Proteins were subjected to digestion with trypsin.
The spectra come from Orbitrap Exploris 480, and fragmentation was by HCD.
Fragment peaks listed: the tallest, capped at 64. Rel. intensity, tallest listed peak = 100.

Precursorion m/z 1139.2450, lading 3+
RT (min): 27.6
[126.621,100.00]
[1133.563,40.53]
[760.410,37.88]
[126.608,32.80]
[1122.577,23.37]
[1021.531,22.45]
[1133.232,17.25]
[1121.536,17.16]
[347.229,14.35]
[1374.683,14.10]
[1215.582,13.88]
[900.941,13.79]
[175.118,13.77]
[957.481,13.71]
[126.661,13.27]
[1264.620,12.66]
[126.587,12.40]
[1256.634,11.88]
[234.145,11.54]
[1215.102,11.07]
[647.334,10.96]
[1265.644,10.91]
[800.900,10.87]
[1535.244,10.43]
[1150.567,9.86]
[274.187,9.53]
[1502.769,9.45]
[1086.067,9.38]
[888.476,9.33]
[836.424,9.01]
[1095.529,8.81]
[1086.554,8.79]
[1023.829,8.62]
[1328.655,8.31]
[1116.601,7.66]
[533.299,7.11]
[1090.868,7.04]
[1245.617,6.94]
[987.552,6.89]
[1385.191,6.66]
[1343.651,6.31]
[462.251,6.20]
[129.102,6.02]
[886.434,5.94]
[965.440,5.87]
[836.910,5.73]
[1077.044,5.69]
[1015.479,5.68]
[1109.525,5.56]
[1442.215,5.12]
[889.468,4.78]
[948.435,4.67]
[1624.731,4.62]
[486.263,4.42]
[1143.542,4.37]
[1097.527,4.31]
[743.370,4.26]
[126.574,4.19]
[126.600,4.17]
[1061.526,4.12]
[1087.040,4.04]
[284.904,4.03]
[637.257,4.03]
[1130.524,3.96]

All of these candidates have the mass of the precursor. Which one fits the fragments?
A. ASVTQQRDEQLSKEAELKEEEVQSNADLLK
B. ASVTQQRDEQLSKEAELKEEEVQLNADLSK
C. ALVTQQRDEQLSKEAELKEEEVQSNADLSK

Final answer: B, ASVTQQRDEQLSKEAELKEEEVQLNADLSK.

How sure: almost certain
Peaks accounted for: precursor-NH3+++ (1133.563), y7 (760.410), b18++ (1021.531), precursor-H2O+++ (1133.232), y3 (347.229), y12 (1374.683), b16++ (900.941), b17++ (957.481), b22++ (1264.620), b11 (1256.634), y2 (234.145), b21++ (1215.102), y6 (647.334), y22++ (1265.644), b14++ (800.900), b27++ (1535.244), b20++ (1150.567), y13 (1502.769), b19++ (1086.067), y8 (888.476), b15++ (836.424), y28+++ (1086.554), b23++ (1328.655), y10 (1116.601), y5 (533.299), y11 (1245.617), y9 (987.552), b24++ (1385.191), b12 (1343.651), y4 (462.251), y1-H2O (129.102), b8 (886.434), b19-H2O++ (1077.044), b9 (1015.479), b25++ (1442.215), b10 (1143.542), y13-NH3++ (743.370)